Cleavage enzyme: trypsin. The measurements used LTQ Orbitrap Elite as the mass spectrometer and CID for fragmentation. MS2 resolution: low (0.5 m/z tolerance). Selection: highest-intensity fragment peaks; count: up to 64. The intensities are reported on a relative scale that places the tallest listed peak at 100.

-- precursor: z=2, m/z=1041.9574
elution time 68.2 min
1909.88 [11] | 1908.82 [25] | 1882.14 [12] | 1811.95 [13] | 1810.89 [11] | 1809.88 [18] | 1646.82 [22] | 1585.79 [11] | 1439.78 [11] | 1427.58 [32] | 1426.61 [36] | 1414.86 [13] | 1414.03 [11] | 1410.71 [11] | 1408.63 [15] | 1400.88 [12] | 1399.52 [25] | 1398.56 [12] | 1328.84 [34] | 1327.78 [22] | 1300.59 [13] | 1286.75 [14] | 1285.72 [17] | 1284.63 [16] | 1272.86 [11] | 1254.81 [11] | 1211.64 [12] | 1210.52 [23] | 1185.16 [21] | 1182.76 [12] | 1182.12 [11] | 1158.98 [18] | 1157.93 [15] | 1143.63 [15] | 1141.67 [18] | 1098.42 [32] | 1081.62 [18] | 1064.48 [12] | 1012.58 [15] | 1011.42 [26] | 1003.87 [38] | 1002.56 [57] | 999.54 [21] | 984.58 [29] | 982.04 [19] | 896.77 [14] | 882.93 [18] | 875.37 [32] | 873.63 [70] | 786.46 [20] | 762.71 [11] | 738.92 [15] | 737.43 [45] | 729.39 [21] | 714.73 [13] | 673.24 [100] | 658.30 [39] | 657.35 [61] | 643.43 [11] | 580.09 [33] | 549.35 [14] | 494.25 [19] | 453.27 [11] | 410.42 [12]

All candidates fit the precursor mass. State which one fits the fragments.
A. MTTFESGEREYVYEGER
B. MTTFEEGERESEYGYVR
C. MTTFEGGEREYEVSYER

Select B (MTTFEEGERESEYGYVR). Per candidate, the matched b and y ions number 4 for A, 17 for B and 3 for C.

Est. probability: 99%
Identified fragments: 673.24 y11++, 873.63 y7, 657.35 y5, 1002.56 y8, 737.43 y12++, 1426.61 b12, 580.09 y9++, 1427.58 b12 isotope, 875.37 y14++, 1908.82 b16, 1210.52 b10, 1646.82 b14, 786.46 y6, 494.25 y4, 1081.62 b9, 1809.88 b15, 1408.63 b12-H2O, 1064.48 b9-NH3, 1211.64 b10 isotope, 1810.89 b15 isotope, 1909.88 b16 isotope, 453.27 a4, 1585.79 y13-NH3